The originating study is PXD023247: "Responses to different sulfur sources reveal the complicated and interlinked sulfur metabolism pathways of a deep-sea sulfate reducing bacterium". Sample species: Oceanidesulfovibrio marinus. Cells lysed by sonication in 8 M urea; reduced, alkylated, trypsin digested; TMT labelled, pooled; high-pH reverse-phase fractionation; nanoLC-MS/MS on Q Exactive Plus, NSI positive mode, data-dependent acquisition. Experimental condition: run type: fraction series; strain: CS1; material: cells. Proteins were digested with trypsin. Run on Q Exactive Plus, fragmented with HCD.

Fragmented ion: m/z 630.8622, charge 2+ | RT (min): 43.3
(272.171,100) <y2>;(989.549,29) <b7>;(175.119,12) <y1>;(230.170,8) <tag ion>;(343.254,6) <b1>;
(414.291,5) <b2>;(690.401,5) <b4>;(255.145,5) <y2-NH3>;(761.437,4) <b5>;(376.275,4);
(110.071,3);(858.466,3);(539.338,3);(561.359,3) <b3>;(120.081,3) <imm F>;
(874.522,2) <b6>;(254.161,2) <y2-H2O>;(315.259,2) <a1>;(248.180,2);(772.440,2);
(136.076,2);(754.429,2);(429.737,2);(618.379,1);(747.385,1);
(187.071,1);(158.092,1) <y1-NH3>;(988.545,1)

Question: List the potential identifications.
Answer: [TMT6plex]-LAFEALDPR, probability 99%

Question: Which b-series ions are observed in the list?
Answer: b1, b2, b3, b4, b5, b6 and b7.

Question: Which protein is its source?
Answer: 1-deoxy-D-xylulose 5-phosphate reductoisomerase (dxr, A0ABX6NEX3), residues 328 to 336.